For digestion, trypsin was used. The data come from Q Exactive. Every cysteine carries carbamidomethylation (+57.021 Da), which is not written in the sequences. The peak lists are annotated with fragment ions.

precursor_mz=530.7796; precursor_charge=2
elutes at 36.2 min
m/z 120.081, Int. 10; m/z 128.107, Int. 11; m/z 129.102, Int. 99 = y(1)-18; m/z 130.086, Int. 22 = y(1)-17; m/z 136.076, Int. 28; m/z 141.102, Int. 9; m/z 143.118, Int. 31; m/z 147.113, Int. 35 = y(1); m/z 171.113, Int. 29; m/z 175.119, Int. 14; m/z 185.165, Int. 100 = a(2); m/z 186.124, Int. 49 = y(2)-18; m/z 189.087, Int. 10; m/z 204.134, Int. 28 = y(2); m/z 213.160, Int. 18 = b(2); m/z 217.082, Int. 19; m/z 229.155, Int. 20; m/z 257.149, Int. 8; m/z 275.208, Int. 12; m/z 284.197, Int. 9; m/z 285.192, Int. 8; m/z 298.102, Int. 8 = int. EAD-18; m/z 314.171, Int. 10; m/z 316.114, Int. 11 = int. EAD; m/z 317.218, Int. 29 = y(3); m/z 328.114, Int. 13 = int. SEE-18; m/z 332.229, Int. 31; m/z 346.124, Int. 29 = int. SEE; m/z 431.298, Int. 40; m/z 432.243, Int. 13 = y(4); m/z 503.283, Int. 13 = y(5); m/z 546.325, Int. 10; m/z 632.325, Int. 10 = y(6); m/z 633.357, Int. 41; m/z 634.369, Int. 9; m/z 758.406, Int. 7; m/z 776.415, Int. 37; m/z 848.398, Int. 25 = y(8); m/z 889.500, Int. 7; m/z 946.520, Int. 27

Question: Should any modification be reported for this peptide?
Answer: No modifications to list.

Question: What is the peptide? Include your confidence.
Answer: LVSEEADLGK
Reliability: 99%

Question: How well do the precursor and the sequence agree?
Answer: Theory gives m/z 530.7797; the error is then -0.1 ppm.

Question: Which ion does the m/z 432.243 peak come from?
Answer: m/z 432.243 represents y(4), namely the last 4 residues (DLGK), charge 1+.

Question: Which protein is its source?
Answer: Abortive phage infection protein C-terminal domain-containing protein (TDE_0910, Q73P89), residues 75 to 84.

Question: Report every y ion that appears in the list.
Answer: y1, y2, y3, y4, y5, y6 and y8.